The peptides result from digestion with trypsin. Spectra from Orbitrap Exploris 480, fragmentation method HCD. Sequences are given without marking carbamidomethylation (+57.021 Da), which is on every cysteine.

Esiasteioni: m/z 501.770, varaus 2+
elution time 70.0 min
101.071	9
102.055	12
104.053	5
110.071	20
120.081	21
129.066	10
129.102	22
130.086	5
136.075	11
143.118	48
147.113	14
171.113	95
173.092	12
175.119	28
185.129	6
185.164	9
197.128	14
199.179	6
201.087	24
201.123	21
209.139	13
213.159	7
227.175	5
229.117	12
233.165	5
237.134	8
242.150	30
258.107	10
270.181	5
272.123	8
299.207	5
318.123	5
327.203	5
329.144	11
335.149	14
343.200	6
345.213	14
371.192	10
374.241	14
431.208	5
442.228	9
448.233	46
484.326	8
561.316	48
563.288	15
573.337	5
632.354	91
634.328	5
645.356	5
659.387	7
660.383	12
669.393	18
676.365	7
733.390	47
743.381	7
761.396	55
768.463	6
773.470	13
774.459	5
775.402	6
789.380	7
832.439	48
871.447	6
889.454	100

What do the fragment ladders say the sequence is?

The precursor is at m/z 501.770, its charge is 2+, and its neutral mass is 1001.525 Da.

y series read C-terminus first; origin at water plus a proton (19.018):
y1 175.119: +156.101 = R
y2 335.149: +160.030 = C(+57.02)
y3 448.233: +113.084 = L/I
y4 561.316: +113.083 = L/I
y5 632.354: +71.038 = A
y6 761.396: +129.042 = E
y7 832.439: +71.043 = A
y8 889.454: +57.015 = G
Gap between the last y ion and the whole peptide (MH+): 113.08 = L/I

The b-ion series, read from the N-terminus, with a start of 1.007 (one proton):
b2 171.113: +170.106 = a gap that fits A + V, or G + L/I (order open)
b3 242.150: +71.037 = A
b4 371.192: +129.042 = E
b5 442.228: +71.036 = A

The assignment is LGAEAILCR, and calculation gives its mass as 1001.533 Da. Telling L from I takes more than these masses.

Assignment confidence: 0.90
Ions assigned:
- y1, 175.119
- y2, 335.149
- y3, 448.233
- y4, 561.316
- y5, 632.354
- y6, 761.396
- y7, 832.439
- y8, 889.454
- b2, 171.113
- b3, 242.150
- b4, 371.192
- b5, 442.228
- y2-NH3, 318.123
- y3-NH3, 431.208
- y6-H2O, 743.381
- y8-H2O, 871.447
- a2, 143.118
- a4, 343.200
- internal GA-CO, 101.071
- internal GA, 129.066
- internal AE-CO, 173.092
- internal AI, 185.129
- internal IL-CO, 199.179
- internal AE, 201.087
- internal IL, 227.175
- internal GAE, 258.107
- internal AEA, 272.123
- internal GAEA, 329.144
- Imm-E, 102.055